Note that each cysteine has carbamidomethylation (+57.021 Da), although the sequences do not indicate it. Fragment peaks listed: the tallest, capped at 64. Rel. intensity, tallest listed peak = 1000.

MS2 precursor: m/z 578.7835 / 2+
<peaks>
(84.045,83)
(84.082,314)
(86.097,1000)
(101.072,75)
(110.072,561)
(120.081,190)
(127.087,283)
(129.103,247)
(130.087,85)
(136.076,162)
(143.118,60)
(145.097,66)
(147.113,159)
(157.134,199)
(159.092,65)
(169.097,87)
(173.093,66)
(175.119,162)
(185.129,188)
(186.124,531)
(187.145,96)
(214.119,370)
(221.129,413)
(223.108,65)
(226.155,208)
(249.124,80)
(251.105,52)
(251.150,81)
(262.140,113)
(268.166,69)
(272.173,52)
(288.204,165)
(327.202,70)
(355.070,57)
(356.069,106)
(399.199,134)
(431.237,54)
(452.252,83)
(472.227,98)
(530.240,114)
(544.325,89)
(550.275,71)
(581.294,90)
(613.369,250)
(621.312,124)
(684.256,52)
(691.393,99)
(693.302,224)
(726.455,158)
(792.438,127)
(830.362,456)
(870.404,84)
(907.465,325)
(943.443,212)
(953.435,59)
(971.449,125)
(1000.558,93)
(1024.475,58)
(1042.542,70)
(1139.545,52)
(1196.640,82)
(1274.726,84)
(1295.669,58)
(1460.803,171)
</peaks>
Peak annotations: y1 +K (147.113), y2 +D (262.140), y3 +H (399.199), y4 +M (530.240), y5 +Y (693.302), y6 +H (830.362), y7 +I (943.443), y7²⁺ (472.227), b2 +NV (214.119), b3 +I (327.202), y1-H2O (129.103), y1-NH3 (130.087), a2 (186.124), int IH (251.150), imm K-NH3 (84.082), imm L/I (86.097), imm H (110.072), imm Y (136.076)
ID: NVIHYMHDK, 99%
Mods: none; Molecular formula: C51H77N15O14S; Monoisotopic mass: 1155.5495 Da; Precursor mass error: +2.5 ppm; Matched intensity: 48%; Bond coverage: 7 of 8; Neutral mass: 1155.552 Da; Specificity: one end was not made by the enzyme; Stretches of unproven order: N1-V2

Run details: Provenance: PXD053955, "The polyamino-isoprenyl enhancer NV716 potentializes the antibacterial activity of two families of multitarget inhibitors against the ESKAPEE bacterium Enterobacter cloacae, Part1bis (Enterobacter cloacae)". Biological source: Enterobacter cloacae. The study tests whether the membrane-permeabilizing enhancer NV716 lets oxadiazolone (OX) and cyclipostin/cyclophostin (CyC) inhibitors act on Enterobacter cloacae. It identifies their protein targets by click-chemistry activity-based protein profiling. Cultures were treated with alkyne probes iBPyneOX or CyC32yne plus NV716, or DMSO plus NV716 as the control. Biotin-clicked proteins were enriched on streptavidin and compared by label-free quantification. Sample details: strain: ATCC 23355; material: cell lysate; extract: streptavidin enrichment of click-labelled proteins. Proteins were cut into peptides with trypsin. Data were collected on Q Exactive Plus. Fragment peaks have been charge-reduced to 1+ wherever their charge could be determined.